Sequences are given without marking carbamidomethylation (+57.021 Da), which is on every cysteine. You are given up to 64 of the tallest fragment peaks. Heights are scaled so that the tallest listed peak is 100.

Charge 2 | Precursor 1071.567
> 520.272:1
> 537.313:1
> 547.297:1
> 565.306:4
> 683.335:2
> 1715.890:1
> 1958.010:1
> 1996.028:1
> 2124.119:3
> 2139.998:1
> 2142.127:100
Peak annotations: y5+ at 520.27, y6+ at 683.34, y18+ at 1958.01, b6+ at 565.31, b19+ at 1996.03, b6-H2O+ at 547.30, a6+ at 537.31, prec+ at 2142.13
Possible peptides:
- AIGVSHPLSISIFHYGTSQK	fairly confident
Bonds covered: 5 of 19
From protein: S-adenosylmethionine synthase isoform type-2 (Mat2a, Q3THS6)
Species: Mus musculus
Specificity: one end was not made by the enzyme

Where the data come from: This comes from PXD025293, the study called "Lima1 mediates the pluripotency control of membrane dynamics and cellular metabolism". Species of origin: Mus musculus. Recorded for this sample: treatment: proximity-dependent biotinylation of Lima1 interactors; extract: anti-biotin antibody enrichment of biotinylated peptides. The digestion used trypsin. Data were collected on timsTOF Pro. These are deconvoluted peaks, so an ion of higher charge, the precursor included, can appear at its 1+ m/z.